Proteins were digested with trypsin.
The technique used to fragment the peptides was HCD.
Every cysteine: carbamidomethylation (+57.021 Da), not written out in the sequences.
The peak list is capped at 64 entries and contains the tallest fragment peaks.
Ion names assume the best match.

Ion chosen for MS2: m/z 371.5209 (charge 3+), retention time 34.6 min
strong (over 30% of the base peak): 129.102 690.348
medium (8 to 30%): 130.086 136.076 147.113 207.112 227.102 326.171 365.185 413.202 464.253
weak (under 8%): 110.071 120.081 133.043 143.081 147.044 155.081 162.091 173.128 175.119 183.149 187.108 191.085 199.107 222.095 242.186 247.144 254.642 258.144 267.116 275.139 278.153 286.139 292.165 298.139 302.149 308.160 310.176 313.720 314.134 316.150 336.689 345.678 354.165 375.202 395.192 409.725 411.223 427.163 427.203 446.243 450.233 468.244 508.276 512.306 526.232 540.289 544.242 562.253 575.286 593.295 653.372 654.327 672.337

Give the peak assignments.
129.102 is y1-H2O | 130.086 is y1-NH3 | 136.076 is imm Y | 147.113 is y1 | 267.116 is a2 | 278.153 is y2 | 308.160 is PEV-H2O internal | 316.150 is b5-H2O^2 | 326.171 is PEV internal | 345.678 is y6^2 | 365.185 is y3 | 409.725 is y7^2 | 413.202 is PEVS internal | 446.243 is y4-H2O | 464.253 is y4 | 544.242 is PEVSM internal | 575.286 is y5-H2O | 593.295 is y5 | 672.337 is y6-H2O | 690.348 is y6

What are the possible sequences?
MYKPEVSMK, 99%